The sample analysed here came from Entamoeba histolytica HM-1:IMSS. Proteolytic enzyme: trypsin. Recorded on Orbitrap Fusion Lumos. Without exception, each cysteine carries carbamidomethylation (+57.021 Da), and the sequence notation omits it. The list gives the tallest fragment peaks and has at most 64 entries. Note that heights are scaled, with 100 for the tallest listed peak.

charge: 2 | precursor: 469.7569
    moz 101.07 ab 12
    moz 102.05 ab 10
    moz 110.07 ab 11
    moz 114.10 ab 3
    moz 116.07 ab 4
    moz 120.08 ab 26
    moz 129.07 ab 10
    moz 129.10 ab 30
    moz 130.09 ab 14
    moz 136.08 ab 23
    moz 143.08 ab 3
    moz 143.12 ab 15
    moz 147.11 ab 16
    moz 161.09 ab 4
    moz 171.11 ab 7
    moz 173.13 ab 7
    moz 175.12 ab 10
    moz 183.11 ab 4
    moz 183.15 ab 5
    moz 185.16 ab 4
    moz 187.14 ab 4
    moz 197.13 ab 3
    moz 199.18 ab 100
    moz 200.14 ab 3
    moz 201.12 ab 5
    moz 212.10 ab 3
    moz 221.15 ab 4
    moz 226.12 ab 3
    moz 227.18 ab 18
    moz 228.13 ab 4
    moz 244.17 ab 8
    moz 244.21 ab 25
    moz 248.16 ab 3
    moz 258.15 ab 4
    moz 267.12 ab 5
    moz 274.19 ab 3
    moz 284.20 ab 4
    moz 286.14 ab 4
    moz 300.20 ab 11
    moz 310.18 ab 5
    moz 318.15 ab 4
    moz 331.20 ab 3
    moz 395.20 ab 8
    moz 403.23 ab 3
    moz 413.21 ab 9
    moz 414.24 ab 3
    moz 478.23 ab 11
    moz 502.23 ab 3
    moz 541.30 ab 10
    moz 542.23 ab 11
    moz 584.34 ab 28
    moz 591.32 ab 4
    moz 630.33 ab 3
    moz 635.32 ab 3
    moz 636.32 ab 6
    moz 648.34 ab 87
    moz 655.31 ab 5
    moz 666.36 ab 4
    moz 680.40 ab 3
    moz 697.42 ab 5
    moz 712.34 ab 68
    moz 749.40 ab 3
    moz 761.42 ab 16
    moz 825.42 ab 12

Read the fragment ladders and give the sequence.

Neutral mass 937.499 Da (precursor m/z 469.7569, 2+).

Here is the y series, read from the C-terminus and starting from water plus a proton (19.018):
y1 147.11: +128.09 = K
y2 248.16: +101.05 = T
y3 395.20: +147.04 = M(+15.99)
y4 542.23: +147.03 = M(+15.99)
y5 655.31: +113.08 = L/I
y6 712.34: +57.03 = G
y7 825.42: +113.08 = L/I
Gap between the last y ion and the whole peptide (MH+): 113.09 = L/I

For the b series, read from the N-terminus and start from a proton (1.007):
b2 227.18: +226.17 = a mass that would fit L/I + L/I
b3 284.20: +57.02 = G

The matched peptide is LLGLM[Oxidation]M[Oxidation]TK, calculated mass 937.498 Da. Caveat: nothing in these steps tells L from I.

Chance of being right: 0.99
Peaks accounted for: 129.10 = y1-H2O+, 130.09 = y1-NH3+, 147.11 = y1+, 199.18 = a2+, 227.18 = b2+, 248.16 = y2+, 284.20 = b3+, 318.15 = internal GLM[Oxidation], 331.20 = y3-CH4SO+, 395.20 = y3+, 413.21 = y7++, 478.23 = y4-CH4SO+, 542.23 = y4+, 591.32 = y5-CH4SO+, 648.34 = y6-CH4SO+, 655.31 = y5+, 712.34 = y6+, 761.42 = y7-CH4SO+, 825.42 = y7+